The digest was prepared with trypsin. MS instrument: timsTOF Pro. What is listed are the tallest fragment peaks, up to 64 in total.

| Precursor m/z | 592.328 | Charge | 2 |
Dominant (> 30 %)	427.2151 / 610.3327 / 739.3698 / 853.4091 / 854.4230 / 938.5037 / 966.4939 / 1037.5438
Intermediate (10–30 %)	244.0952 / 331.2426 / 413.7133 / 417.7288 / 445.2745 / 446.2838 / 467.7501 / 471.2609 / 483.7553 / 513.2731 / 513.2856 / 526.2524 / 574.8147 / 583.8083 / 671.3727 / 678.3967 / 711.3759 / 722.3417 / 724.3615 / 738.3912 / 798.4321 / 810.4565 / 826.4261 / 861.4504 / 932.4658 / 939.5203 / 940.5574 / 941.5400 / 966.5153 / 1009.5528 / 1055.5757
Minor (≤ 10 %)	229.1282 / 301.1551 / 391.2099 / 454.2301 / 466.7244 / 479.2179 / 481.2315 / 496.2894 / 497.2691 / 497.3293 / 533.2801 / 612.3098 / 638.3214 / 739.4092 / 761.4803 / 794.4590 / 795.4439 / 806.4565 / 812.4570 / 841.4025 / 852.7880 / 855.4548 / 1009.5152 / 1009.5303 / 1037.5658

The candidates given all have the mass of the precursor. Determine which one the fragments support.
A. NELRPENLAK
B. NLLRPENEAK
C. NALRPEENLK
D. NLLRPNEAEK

A, which is NELRPENLAK. Matching the b and y ions to the spectrum gives 12 for A, 4 for B, 1 for C and 2 for D.

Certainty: high, 99%
Fragment ions:
244.0952: b2
427.2151: b7 2+
445.2745: y4
454.2301: internal PENL
483.7553: b8 2+
496.2894: internal ELRP
513.2731: b4
583.8083: parent-NH3 2+
610.3327: b5
671.3727: y6
711.3759: a6
722.3417: b6-NH3
739.3698: b6
810.4565: y7-NH3
853.4091: b7
938.5037: a8
940.5574: y8
966.4939: b8
1037.5438: b9